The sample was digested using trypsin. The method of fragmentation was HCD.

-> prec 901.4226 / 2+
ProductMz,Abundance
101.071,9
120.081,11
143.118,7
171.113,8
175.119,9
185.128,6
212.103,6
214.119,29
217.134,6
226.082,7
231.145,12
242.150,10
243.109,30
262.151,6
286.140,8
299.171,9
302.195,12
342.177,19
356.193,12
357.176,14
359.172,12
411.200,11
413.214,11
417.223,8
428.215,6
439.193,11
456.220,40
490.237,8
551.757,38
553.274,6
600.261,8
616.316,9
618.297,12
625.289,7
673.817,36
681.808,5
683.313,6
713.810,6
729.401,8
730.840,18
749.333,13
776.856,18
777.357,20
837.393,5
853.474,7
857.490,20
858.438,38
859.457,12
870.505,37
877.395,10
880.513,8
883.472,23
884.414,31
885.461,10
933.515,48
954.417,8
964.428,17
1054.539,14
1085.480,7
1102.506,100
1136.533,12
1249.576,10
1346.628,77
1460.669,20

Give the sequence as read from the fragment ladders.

Precursor m/z 901.4226 at 2+ works out to 1800.831 Da neutral mass.

Series: y; read from: C-terminus; start: water plus a proton (19.018):
y1 175.119: +156.101 = R
y2 262.151: +87.032 = S
y4 490.237: +228.086 = a gap that may be M + P, or N + N (this step gives no order)
y5 618.297: +128.060 = Q
y6 749.333: +131.036 = M
y7 877.395: +128.062 = Q
y9 1102.506: +225.111 = a gap that may be P + Q (this step gives no order)
y10 1249.576: +147.070 = F
y11 1346.628: +97.052 = P
y12 1460.669: +114.041 = N
From the last y ion to the whole peptide (MH+): 341.17 = a gap of unknown composition

b-ion ladder, read starting at the N-terminus, from a single proton (1.007):
b2 214.119: +213.112 = a gap that may be G + R, or N + V (this step gives no order)
b3 342.177: +128.058 = Q
b4 456.220: +114.043 = N
b5 553.274: +97.054 = P

Combined: <213.112>QNPF<225.111>QMQ<228.086>SR. These steps give only the mass of each gap.

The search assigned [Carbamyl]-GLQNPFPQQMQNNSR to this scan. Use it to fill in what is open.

[Carbamyl]-GL weighs 213.111, for the gap of 213.112.
PQ weighs 225.111, for the gap of 225.111.
NN weighs 228.086, for the gap of 228.086.
Whole peptide: calculated 1800.833 Da, measured 1800.831.

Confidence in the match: 99%
Fragment annotation: {"101.071": "imm Q", "120.081": "imm F", "175.119": "y1", "212.103": "NP internal", "214.119": "b2", "242.150": "LQ internal", "243.109": "QN internal", "262.151": "y2", "342.177": "b3", "356.193": "LQN internal", "359.172": "y3-NH3", "456.220": "b4", "490.237": "y4", "551.757": "y9++", "553.274": "b5", "618.297": "y5", "625.289": "y10++", "673.817": "y11++", "683.313": "b6-NH3", "730.840": "y12++", "749.333": "y6", "877.395": "y7", "1085.480": "y9-NH3", "1102.506": "y9", "1249.576": "y10", "1346.628": "y11", "1460.669": "y12"}